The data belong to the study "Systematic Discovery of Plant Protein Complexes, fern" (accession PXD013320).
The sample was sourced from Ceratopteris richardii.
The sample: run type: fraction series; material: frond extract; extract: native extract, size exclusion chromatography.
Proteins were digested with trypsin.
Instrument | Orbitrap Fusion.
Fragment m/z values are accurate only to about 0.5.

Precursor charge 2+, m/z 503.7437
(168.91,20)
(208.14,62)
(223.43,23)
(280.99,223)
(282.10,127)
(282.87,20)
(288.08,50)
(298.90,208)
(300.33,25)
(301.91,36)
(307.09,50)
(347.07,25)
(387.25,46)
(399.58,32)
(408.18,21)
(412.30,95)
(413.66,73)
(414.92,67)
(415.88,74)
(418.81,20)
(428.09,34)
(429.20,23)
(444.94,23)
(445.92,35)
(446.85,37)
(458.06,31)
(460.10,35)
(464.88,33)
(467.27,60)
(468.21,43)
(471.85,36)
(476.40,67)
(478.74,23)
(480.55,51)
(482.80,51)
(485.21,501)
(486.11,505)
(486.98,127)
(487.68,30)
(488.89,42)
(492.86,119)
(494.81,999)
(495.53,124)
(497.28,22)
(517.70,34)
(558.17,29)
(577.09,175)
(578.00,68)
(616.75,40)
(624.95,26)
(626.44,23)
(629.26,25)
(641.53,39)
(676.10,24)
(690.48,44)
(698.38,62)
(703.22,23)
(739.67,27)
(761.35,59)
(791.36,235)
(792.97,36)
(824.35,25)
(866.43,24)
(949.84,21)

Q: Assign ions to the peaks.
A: 494.81 (precursor-H2O(2+)), 791.36 (y7), 298.90 (b3-H2O), 577.09 (y5), 495.53 (precursor-NH3(2+)), 412.30 (b4-H2O), 578.00 (y5 13C), 761.35 (b7), 629.26 (b6-NH3)

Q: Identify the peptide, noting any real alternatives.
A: NTTLSEDAR
How sure: secure

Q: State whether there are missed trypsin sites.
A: No missed sites.